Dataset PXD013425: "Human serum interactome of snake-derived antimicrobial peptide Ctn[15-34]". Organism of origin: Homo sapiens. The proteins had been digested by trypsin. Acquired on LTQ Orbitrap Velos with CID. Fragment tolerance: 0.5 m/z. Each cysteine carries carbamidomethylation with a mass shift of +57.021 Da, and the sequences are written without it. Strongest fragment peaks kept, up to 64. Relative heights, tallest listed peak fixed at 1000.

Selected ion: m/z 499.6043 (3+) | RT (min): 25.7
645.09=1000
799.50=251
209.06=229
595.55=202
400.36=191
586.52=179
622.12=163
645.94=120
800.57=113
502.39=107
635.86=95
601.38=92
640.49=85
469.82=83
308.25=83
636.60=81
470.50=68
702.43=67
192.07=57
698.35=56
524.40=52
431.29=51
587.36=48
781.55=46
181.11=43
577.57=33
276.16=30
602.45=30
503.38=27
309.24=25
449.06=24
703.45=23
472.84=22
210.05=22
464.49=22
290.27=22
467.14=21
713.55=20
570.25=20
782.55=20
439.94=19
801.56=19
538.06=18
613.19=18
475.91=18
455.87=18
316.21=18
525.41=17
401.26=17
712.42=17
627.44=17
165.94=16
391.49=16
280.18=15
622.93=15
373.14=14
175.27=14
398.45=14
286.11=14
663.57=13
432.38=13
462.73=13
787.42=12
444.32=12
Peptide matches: {"AHVS[+27.9949]FKPTVAQQR": "90%"}
Formula: C66H105N21O19; Theoretical neutral mass: 1495.7896 Da; Precursor mass error: +1.0 ppm; Taxon: Homo sapiens; Neutral mass: 1495.791 Da; Residues the ladder does not order: S4-F5, Q11-R13
Matched peaks:
mz,ion
645.09,y11++
799.50,y7
209.06,b2
595.55,y10++
400.36,y7++
586.52,y10-H2O++
800.57,y7 isotope
502.39,y4
635.86,y11-H2O++
601.38,y5
308.25,b3
702.43,y6
698.35,b6
431.29,y3
181.11,a2
602.45,y5 isotope
503.38,y4 isotope
703.45,y6 isotope
464.49,y8++
290.27,b3-H2O
713.55,y12++
570.25,b5
432.38,y3 isotope